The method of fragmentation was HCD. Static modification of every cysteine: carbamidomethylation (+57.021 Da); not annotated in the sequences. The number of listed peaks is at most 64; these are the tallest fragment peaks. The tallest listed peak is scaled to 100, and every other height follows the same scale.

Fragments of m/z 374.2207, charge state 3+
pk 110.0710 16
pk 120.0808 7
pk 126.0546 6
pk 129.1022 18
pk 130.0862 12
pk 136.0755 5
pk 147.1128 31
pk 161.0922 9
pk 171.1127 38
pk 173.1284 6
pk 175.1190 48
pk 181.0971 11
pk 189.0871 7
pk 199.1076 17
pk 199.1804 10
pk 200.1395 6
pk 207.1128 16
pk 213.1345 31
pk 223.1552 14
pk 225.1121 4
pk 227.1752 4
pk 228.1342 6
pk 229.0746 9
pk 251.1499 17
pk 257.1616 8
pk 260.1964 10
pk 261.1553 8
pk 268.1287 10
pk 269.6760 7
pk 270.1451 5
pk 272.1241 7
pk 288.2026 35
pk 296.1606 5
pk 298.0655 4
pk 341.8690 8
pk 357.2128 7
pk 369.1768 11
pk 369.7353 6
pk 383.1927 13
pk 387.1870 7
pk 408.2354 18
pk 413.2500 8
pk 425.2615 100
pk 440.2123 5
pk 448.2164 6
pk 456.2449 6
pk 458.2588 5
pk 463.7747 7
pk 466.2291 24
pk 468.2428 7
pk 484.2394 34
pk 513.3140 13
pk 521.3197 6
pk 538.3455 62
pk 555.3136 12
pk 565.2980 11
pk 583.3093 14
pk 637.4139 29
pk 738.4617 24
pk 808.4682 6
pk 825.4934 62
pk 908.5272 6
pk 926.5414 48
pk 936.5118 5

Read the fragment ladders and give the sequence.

The precursor at m/z 374.2207, charge 3+, has a neutral mass of 1119.640 Da.

y ions read from the C-terminal end; the starting point is water plus a proton (19.018):
y1 175.1190: +156.1012 = R
y2 288.2026: +113.0836 = L/I
y3 425.2615: +137.0589 = H
y4 538.3455: +113.0840 = L/I
y5 637.4139: +99.0684 = V
y6 738.4617: +101.0478 = T
y7 825.4934: +87.0317 = S
y8 926.5414: +101.0480 = T
The last y ion falls 194.11 short of MH+, which corresponds to perhaps P + P

b ions, from the N-terminus, starting at a proton (1.007):
b(n) 296.1606: +295.1533 = a gap that this step does not resolve
b(n) 383.1927: +87.0321 = S
b(n) 484.2394: +101.0467 = T
b(n) 583.3093: +99.0699 = V

The steps fix (194.11 Da)TSTVLHLR, where a mass stands for residues that they leave open. L is written for L/I.

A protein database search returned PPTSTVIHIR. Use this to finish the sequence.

PP accounts for the 194.11 gap (calc. 194.106).
The peptide's calculated mass is 1119.640 Da.

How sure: 0.99
Assignments: y1 (175.1190), y2 (288.2026), y3 (425.2615), y3^2 (213.1345), y4 (538.3455), y4^2 (269.6760), y5 (637.4139), y6 (738.4617), y6^2 (369.7353), y7 (825.4934), y7^2 (413.2500), y8 (926.5414), y8^2 (463.7747), y9^3 (341.8690), b3 (296.1606), b4 (383.1927), b5 (484.2394), b6 (583.3093), y3-17 (408.2354), y4-17 (521.3197), y7-17 (808.4682), y8-18 (908.5272), b5-18 (466.2291), b6-18 (565.2980), a5 (456.2449), a6 (555.3136), internal-TS-28 (161.0922), internal-PT-28 (171.1127), internal-PT-18 (181.0971), internal-TS (189.0871), internal-PT (199.1076), internal-IH-28 (223.1552), internal-IH (251.1499), internal-PTST (387.1870), immonium H (110.0710)